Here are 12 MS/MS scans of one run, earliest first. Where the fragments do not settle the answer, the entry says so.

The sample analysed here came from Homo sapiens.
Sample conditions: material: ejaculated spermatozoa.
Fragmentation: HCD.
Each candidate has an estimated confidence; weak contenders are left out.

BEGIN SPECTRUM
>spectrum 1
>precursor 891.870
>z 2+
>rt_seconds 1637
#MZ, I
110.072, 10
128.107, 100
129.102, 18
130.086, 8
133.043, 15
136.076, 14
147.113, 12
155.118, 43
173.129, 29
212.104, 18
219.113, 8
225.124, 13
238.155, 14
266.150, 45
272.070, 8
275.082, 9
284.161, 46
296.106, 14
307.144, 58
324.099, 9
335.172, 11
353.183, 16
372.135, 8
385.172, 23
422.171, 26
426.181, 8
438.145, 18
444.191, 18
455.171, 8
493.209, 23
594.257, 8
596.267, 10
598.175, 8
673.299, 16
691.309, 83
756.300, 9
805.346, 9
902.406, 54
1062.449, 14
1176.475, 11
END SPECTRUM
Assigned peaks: y1 +K = 147.113, y2 +C[+57.0215] = 307.144, y3 +D = 422.171, y4 +A = 493.209, y5 +T = 594.257, y6 +P = 691.309, y7 +N = 805.346, y8 +P = 902.406, y10 +NC[+57.0215] = 1176.475, b2 +[+42.0106]-LQ = 284.161, b3 +C[+57.0215] = 444.191, y1-H2O = 129.102, y1-NH3 = 130.086, y6-H2O = 673.299, b2-H2O = 266.150, b3-H2O = 426.181, a1 = 128.107, int(PN) = 212.104, int(NC[+57.0215]) = 275.082, int(C[+57.0215]Y-CO) = 296.106, int(C[+57.0215]Y) = 324.099, int(NC[+57.0215]P) = 372.135, int(PTAD) = 385.172, int(C[+57.0215]YN) = 438.145, int(PNPTAD) = 596.267, int(C[+57.0215]YNC[+57.0215]) = 598.175, Imm-C(cam) = 133.043, Imm-Y = 136.076
Best candidate: [+42.0106]-LQC[+57.0215]YNC[+57.0215]PNPTADC[+57.0215]K - confident, 99%
Monoisotopic mass: 1781.7171 Da
From protein: CD59 glycoprotein (CD59, P13987)

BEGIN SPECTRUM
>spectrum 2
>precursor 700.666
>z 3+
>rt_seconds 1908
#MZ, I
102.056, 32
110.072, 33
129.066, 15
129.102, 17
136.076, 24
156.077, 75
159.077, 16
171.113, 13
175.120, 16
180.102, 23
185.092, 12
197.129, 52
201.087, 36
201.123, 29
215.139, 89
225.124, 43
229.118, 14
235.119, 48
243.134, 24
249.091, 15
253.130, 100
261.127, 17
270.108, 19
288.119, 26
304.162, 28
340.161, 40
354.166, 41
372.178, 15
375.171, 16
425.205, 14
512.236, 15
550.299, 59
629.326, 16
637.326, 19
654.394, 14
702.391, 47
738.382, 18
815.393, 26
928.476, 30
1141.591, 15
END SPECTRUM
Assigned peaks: y1 +H = 156.077, y2 +P = 253.130, y3 +S = 340.161, y5 +PI = 550.299, y6 +S = 637.326, y7 +T = 738.382, b2 +EI = 243.134, b3 +E = 372.178, y2-H2O = 235.119, b2-H2O = 225.124, b3-H2O = 354.166, b4-H2O = 425.205, b5-H2O = 512.236, a1 = 102.056, a2 = 215.139, int(AS) = 159.077, int(SP) = 185.092, int(EA) = 201.087, int(IS) = 201.123, int(EV) = 229.118, int(TM[+15.9949]) = 249.091, int(EAS-H2O) = 270.108, int(EAS) = 288.119, Imm-H = 110.072
Best candidate: EIEASAEVSPTTM[+15.9949]TSPISPH - probable, 90%
Monoisotopic mass: 2098.9729 Da
From protein: Acrosin-binding protein (ACRBP, Q8NEB7)

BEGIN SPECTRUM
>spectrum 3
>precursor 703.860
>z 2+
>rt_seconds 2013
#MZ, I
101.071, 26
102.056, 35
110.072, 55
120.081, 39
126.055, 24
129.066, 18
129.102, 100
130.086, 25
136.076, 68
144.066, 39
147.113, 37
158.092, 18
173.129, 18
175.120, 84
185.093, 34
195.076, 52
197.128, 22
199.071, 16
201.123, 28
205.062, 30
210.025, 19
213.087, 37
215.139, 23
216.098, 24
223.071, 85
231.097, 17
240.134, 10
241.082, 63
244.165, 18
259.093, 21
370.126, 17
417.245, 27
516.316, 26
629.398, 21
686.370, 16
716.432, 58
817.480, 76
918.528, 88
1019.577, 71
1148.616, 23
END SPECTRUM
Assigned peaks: y1 +R = 175.120, y3 +LE = 417.245, y4 +V = 516.316, y5 +L = 629.398, y6 +S = 716.432, y7 +T = 817.480, y8 +T = 918.528, y9 +T = 1019.577, y10 +E = 1148.616, b2 +[+42.0106]-ES = 259.093, y1-NH3 = 158.092, b2-H2O = 241.082, b3-H2O = 370.126, a1 = 144.066, a2 = 231.097, int(SL-CO) = 173.129, int(SL) = 201.123, Imm-E = 102.056
Best candidate: [+42.0106]-ESETTTSLVLER - probable, 90%
Monoisotopic mass: 1405.6937 Da
From protein: Single-stranded DNA-binding protein, mitochondrial (SSBP1, Q04837)

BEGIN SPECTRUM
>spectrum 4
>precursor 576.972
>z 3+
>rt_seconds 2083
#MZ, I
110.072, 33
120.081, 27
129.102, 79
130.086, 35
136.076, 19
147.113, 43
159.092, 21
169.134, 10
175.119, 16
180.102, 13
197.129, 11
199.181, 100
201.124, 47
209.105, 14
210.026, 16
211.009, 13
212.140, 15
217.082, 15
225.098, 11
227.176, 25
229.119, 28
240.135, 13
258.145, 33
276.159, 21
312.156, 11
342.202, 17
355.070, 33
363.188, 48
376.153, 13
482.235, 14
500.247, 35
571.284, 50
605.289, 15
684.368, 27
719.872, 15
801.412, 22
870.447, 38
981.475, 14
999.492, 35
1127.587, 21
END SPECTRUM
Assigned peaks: y1 +K = 147.113, y2 +E = 276.159, y3 +S = 363.188, y4 +H = 500.247, y5 +A = 571.284, y6 +I = 684.368, y7 +W = 870.447, y8 +E = 999.492, y9 +K = 1127.587, b2 +IL = 227.176, b3 +D = 342.202, y1-H2O = 129.102, y1-NH3 = 130.086, y2-H2O = 258.145, y4-H2O = 482.235, y8-H2O = 981.475, a2 = 199.181, int(LD-CO) = 201.124, int(AH) = 209.105, int(SE) = 217.082, int(HS) = 225.098, int(LD) = 229.119, int(DLM[+15.9949]) = 376.153, Imm-H = 110.072, Imm-W = 159.092
Best candidate: ILDLM[+15.9949]KEWIAHSEK - confident, 99%
Monoisotopic mass: 1727.8916 Da
From protein: Sperm acrosome-associated protein 9 (SPACA9, Q96E40)

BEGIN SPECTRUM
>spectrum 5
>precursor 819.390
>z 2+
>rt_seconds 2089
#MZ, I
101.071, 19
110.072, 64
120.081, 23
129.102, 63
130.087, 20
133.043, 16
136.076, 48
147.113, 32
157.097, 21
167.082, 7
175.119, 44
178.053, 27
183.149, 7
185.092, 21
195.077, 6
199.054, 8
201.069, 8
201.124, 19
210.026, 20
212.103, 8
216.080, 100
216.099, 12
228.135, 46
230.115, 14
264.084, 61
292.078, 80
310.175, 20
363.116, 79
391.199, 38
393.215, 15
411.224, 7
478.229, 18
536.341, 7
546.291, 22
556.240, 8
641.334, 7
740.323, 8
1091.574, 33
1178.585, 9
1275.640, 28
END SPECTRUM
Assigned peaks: y1 +K = 147.113, y2 +Y = 310.175, y4 +LL = 536.341, y10 = 1091.574, y10^2+ = 546.291, b2 +C[+57.0215]M = 292.078, b3 +A = 363.116, y1-H2O = 129.102, y1-NH3 = 130.087, a1 = 133.043, a2 = 264.084, int(PS-CO) = 157.097, int(PS-H2O) = 167.082, int(PS) = 185.092, int(PSNGAE) = 556.240, Imm-Y = 136.076
Best candidate: C[+57.0215]MAPSPSNGAELLYK - confident, 99%
Monoisotopic mass: 1636.7589 Da
From protein: Receptor expression-enhancing protein 5 (REEP5, Q00765)

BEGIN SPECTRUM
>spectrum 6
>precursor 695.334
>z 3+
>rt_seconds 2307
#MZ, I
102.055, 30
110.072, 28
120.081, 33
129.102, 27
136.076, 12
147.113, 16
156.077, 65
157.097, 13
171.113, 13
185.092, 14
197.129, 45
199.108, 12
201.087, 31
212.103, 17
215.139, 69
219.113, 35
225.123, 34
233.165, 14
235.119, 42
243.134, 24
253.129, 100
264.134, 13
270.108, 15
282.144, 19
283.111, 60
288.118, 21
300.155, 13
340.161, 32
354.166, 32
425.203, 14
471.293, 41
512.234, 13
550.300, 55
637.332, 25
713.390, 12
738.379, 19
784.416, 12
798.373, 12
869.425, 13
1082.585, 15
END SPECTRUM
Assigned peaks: y1 +H = 156.077, y2 +P = 253.129, y3 +S = 340.161, y5 +PI = 550.300, y6 +S = 637.332, y7 +T = 738.379, y8 +M = 869.425, b2 +EI = 243.134, y2-H2O = 235.119, b2-H2O = 225.123, b3-H2O = 354.166, b4-H2O = 425.203, b5-H2O = 512.234, a1 = 102.055, a2 = 215.139, int(SP-CO) = 157.097, int(PT-CO) = 171.113, int(SP) = 185.092, int(PT) = 199.108, int(EA) = 201.087, int(EAS-H2O) = 270.108, int(AEV-H2O) = 282.144, int(EAS) = 288.118, int(AEV) = 300.155, Imm-H = 110.072
Best candidate: EIEASAEVSPTTMTSPISPH - probable, 90%
Monoisotopic mass: 2082.9780 Da
From protein: Acrosin-binding protein (ACRBP, Q8NEB7)

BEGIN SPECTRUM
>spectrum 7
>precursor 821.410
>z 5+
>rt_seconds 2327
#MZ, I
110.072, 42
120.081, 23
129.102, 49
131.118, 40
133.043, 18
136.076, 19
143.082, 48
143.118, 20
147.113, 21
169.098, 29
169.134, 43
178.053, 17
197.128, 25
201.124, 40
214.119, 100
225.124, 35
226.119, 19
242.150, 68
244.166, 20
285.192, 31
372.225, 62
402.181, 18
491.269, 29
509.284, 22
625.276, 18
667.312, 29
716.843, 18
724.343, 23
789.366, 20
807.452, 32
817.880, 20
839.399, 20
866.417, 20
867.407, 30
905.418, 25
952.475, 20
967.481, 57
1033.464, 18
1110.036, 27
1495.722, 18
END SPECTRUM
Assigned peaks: y1 +K = 147.113, y3 +PQ = 372.225, y4 +H = 509.284, y7 +AQV = 807.452, y8 +C[+57.0215] = 967.481, y13 = 1495.722, y15^2+ +HV = 866.417, y19^2+ = 1110.036, y1-H2O = 129.102, y4-H2O = 491.269, Imm-H = 110.072, Imm-F = 120.081, Imm-C(cam) = 133.043
Best candidate: WGSIEPEEFLTPKKLQ[+0.9840]C[+57.0215]VDLHVISNDVC[+57.0215]AQVHPQK - unlikely, 35% / WGSIEPEEFLTPKKLQC[+57.0215]VDLHVISNDVC[+57.0215]AQVHPQK selected as M+1 - unlikely, 20%
The extra dalton could be deamidation or an isotope peak.

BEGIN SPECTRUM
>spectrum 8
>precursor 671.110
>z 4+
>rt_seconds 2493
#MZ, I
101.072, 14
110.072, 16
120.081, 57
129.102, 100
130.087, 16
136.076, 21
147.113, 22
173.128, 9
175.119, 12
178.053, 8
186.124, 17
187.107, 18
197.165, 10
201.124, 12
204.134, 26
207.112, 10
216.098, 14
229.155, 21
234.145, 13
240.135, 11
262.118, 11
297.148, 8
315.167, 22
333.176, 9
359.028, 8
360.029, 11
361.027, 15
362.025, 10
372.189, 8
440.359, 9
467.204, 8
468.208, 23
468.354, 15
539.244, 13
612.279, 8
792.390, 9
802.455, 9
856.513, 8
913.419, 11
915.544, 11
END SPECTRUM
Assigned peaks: y1 +K = 147.113, y2 +G = 204.134, y3 +E = 333.176, y8 = 915.544, y1-H2O = 129.102, y1-NH3 = 130.087, y2-H2O = 186.124, y2-NH3 = 187.107, y3-H2O = 315.167, b5-H2O^2+ = 207.112, int(QKD) = 372.189, Imm-Q = 101.072, Imm-F = 120.081
Best candidate: GGKSTQKDVSQSSISFQIEKLVEGK selected as M+1 - possible, 60%

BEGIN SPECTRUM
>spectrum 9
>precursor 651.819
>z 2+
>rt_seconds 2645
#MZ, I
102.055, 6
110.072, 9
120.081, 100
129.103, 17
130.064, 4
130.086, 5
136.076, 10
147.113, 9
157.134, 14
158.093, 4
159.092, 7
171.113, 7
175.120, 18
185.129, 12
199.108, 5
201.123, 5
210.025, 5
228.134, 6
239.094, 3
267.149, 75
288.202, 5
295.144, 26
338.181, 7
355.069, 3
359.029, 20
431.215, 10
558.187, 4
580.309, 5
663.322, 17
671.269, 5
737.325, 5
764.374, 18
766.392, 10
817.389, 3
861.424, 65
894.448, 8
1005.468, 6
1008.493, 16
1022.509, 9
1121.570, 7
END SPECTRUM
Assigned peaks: y1 +R = 175.120, y2 +L = 288.202, y5 +TC[+57.0215]N = 663.322, y6 +T = 764.374, y7 +P = 861.424, y7^2+ = 431.215, y8 +F = 1008.493, b2 +FF = 295.144, y1-NH3 = 158.093, a2 = 267.149, int(PT-CO) = 171.113, int(PT) = 199.108, int(NL) = 228.134, Imm-F = 120.081
Best candidate: FFFPTTC[+57.0215]NLR - confident, 99%
Monoisotopic mass: 1301.6227 Da
From protein: FMR1 neighbor protein (FMR1NB, Q8N0W7)

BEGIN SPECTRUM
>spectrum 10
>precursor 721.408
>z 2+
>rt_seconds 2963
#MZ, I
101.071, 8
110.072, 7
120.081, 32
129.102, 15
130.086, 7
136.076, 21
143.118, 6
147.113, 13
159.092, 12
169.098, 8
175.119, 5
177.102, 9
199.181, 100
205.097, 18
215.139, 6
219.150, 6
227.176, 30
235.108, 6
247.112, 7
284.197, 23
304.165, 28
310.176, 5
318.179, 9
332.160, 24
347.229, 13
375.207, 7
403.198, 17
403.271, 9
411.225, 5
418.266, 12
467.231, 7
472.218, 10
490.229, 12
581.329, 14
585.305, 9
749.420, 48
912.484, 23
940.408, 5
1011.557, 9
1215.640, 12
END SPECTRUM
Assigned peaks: y1 +K = 147.113, y3 +SI = 347.229, y4 +A = 418.266, y5 +Y = 581.329, y7 +PA = 749.420, y8 +Y = 912.484, y9 +V = 1011.557, y11 +GF = 1215.640, b2 +LI = 227.176, b3 +G = 284.197, y1-H2O = 129.102, y1-NH3 = 130.086, a2 = 199.181, int(PA) = 169.098, int(GF-CO) = 177.102, int(GF) = 205.097, int(AY) = 235.108, int(GFV) = 304.165, int(IGF) = 318.179, int(YPA) = 332.160, int(PAYA) = 403.198, int(GFVY) = 467.231, int(PAYAS) = 490.229, Imm-F = 120.081, Imm-Y = 136.076
Best candidate: LIGFVYPAYASIK - confident, 99%
Monoisotopic mass: 1440.8017 Da
From protein: Receptor expression-enhancing protein 6 (REEP6, Q96HR9)

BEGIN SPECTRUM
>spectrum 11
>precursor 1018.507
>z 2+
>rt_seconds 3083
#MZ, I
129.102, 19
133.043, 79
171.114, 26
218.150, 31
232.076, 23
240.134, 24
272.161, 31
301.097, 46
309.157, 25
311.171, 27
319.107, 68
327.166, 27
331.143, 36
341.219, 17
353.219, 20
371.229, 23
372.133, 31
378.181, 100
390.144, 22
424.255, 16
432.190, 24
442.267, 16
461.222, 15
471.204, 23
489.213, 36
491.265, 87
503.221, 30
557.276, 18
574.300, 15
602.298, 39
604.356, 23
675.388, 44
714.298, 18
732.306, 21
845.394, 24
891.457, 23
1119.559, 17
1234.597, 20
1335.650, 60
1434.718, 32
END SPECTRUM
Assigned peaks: y2 +AK = 218.150, y3 +C[+57.0215] = 378.181, y4 +I = 491.265, y5 +I = 604.356, y6 +A = 675.388, y8 +TD = 891.457, y10 +DL = 1119.559, y11 +D = 1234.597, y12 +T = 1335.650, y13 +V = 1434.718, b2 +VA = 171.114, b3 +C[+57.0215] = 331.143, b5 +SA = 489.213, b6 +L = 602.298, y1-H2O = 129.102, b5-H2O = 471.204, a5 = 461.222, a6 = 574.300, int(AC[+57.0215]) = 232.076, int(SAL) = 272.161, int(AC[+57.0215]S-H2O) = 301.097, int(AC[+57.0215]S) = 319.107, int(SALV) = 371.229, int(AC[+57.0215]SA) = 390.144, int(C[+57.0215]SAL) = 432.190, Imm-C(cam) = 133.043
Best candidate: VAC[+57.0215]SALVTDDLTDAIIC[+57.0215]AK - confident, 99%
Monoisotopic mass: 2034.9966 Da
From protein: Lysozyme-like protein 2 (LYZL2, Q7Z4W2)

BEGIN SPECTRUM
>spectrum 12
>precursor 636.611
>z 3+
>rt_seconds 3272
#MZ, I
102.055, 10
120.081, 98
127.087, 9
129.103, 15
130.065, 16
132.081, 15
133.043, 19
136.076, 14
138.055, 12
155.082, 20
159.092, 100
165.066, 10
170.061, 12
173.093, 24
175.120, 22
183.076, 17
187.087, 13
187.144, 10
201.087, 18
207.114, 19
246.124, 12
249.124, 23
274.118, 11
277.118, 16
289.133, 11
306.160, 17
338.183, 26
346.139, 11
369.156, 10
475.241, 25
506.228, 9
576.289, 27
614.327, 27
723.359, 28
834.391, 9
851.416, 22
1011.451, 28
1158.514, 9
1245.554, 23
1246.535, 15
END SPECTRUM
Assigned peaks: y1 +R = 175.120, y2 +Y = 338.183, y3 +H = 475.241, y4 +T = 576.289, y5 +F = 723.359, y6 +Q = 851.416, y7 +C[+57.0215] = 1011.451, y7^2+ = 506.228, y8 +F = 1158.514, y9 +S = 1245.554, b2 +[+42.0106]-AS = 201.087, y6-NH3 = 834.391, b2-H2O = 183.076, b3-H2O = 369.156, a2 = 173.093, int(SW-CO) = 246.124, int(FT) = 249.124, int(SW) = 274.118, int(FE) = 277.118, Imm-E = 102.055, Imm-F = 120.081, Imm-C(cam) = 133.043, Imm-Y = 136.076, Imm-W = 159.092
Best candidate: [+42.0106]-ASWFESFC[+57.0215]QFTHYR - confident, 99%
Monoisotopic mass: 1906.8097 Da
From protein: Acrosin-binding protein (ACRBP, Q8NEB7)